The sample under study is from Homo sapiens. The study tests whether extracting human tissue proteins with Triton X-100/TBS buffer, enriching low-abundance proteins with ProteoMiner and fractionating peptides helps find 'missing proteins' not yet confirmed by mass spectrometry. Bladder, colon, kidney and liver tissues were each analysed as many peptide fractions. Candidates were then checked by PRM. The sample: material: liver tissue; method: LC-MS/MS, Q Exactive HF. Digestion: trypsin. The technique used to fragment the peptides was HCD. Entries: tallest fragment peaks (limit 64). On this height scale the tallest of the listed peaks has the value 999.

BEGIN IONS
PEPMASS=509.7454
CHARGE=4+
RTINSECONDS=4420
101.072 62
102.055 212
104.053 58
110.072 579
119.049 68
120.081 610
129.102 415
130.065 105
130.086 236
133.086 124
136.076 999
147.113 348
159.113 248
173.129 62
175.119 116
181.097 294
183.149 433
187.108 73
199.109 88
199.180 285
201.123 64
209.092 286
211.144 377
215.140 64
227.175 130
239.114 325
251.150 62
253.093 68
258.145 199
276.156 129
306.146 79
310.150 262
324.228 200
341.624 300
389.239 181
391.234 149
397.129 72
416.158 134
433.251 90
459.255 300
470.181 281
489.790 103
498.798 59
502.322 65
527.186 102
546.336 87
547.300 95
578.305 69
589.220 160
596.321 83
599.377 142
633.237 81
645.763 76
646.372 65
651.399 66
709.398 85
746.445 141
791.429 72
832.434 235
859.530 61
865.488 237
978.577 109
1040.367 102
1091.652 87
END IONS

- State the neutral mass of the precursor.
  The calculation (m/z − 1.00728) × 4 returns 2034.952 Da.

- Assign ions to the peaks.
  102.055 -> imm E | 110.072 -> imm H | 120.081 -> imm F | 129.102 -> y1-H2O | 130.086 -> y1-NH3 | 136.076 -> imm Y | 147.113 -> y1 | 183.149 -> PL-CO internal | 199.180 -> LL-CO internal | 211.144 -> PL internal | 227.175 -> LL internal | 239.114 -> b2 | 251.150 -> HI internal | 253.093 -> N(+0.98)H internal | 258.145 -> y2-H2O | 276.156 -> y2 | 310.150 -> b3 | 324.228 -> PLL internal | 389.239 -> y3 | 416.158 -> YN(+0.98)H internal | 470.181 -> b4 | 489.790 -> y8-H2O²⁺ | 498.798 -> y8²⁺ | 502.322 -> y4 | 547.300 -> y9-H2O²⁺ | 589.220 -> b9²⁺ | 599.377 -> y5 | 645.763 -> b10²⁺ | 746.445 -> y6 | 859.530 -> y7 | 978.577 -> y8-H2O | 1040.367 -> b8

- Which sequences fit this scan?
  #1 THAC(+57.02)YEYN(+0.98)HIFPLLEK (prob. 0.99)

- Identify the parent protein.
  Phenylalanine-4-hydroxylase (PAH, P00439), residues 200 to 215.